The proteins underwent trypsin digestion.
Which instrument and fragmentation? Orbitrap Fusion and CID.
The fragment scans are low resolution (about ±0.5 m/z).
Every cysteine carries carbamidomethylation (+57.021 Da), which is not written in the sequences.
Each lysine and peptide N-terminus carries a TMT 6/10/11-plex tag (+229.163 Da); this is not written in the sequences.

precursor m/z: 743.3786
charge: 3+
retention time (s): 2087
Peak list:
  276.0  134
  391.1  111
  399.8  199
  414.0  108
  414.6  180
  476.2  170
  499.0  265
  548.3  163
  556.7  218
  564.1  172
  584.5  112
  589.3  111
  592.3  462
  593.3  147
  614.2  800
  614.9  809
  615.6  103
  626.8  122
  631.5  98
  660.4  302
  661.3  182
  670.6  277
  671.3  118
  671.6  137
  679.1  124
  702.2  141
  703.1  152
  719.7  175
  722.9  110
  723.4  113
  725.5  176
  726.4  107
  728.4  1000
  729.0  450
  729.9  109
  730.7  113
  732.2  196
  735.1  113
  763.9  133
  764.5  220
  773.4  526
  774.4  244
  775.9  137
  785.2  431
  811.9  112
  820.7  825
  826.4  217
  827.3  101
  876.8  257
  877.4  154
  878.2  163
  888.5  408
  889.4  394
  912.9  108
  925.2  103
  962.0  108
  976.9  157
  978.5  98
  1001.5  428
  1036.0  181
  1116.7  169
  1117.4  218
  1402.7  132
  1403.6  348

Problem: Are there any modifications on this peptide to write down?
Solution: No, none.

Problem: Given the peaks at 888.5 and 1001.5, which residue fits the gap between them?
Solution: Here the gap is 113.0, a match for leucine or isoleucine (L/I) with its residue mass of 113.1.

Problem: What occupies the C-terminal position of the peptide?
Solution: Residue: arginine (R).

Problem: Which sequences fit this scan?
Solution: TNFPHGNDDIDIALAETR
ID confidence: 0.99

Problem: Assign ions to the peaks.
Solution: [(276.0, "y2"), (414.0, "b5++"), (476.2, "y4"), (556.7, "b8++"), (589.3, "y5"), (592.3, "b3"), (593.3, "b3 13C"), (614.2, "b9++"), (660.4, "y6"), (702.2, "y13++"), (728.4, "b11++"), (773.4, "y7"), (774.4, "y7 13C"), (775.9, "b12-H2O++"), (785.2, "b12++"), (820.7, "b13++"), (826.4, "b5"), (827.3, "b5 13C"), (876.8, "b14++"), (888.5, "y8"), (912.9, "b15++"), (976.9, "b16++"), (1001.5, "y9"), (1116.7, "y10"), (1402.7, "y13")]

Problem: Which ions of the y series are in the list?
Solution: y2, y4, y5, y6, y7, y8, y9, y10 and y13.